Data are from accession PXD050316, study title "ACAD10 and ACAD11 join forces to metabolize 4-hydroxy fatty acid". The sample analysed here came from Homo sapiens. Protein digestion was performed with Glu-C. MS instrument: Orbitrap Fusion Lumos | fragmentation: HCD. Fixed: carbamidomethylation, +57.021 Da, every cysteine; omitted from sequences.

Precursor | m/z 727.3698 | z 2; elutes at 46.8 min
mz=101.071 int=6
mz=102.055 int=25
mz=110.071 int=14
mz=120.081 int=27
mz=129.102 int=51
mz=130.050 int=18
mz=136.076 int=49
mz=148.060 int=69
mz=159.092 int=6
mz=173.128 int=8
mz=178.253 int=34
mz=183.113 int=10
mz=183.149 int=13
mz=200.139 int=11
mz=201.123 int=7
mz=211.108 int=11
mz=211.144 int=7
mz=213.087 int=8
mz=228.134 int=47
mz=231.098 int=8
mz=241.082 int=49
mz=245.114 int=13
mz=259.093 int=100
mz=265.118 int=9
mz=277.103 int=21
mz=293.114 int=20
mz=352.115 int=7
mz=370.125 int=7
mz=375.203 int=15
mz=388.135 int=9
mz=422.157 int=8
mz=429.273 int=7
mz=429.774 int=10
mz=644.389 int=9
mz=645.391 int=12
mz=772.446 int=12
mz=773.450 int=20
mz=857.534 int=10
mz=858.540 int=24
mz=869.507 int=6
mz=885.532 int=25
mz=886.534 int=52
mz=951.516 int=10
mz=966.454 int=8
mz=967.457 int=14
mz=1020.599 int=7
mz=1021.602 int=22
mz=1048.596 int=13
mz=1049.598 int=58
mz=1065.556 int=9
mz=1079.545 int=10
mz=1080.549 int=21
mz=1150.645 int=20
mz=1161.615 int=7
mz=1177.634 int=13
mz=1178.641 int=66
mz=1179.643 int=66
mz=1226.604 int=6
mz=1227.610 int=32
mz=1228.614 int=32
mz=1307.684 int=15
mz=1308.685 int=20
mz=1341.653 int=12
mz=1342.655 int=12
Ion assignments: 148.060: y(1) +E | 277.103: y(2) +E | 966.454: y(7) | 1079.545: y(8) +L | 1226.604: y(9) +F | 228.134: b(2) +IN | 375.203: b(3) +F | 644.389: b(5) +LR | 772.446: b(6) +Q | 885.532: b(7) +L | 1048.596: b(8) +Y | 1177.634: b(9) +E | 130.050: y(1)-H2O | 259.093: y(2)-H2O | 388.135: y(3)-H2O | 211.108: b(2)-NH3 | 200.139: a(2) | 857.534: a(7) | 1020.599: a(8) | 422.157: int YEE | 101.071: immonium Q | 102.055: immonium E | 120.081: immonium F | 136.076: immonium Y
Hits:
* INFLRQLYEEE (confidence 0.99)
Modifications: none | Elemental formula: C66H100N16O21 | Calculated monoisotopic mass: 1452.7249 Da | Error: +0.1 ppm | Share of listed intensity explained: 39% | Backbone bonds with an ion: 9 of 10 | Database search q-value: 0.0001 | Protein: Keratin, type II cytoskeletal 8 (KRT8, P05787) | Residues: 221-231 | Organism: Homo sapiens | Precursor neutral mass: 1452.725 Da | Residues the ladder does not order: I1-N2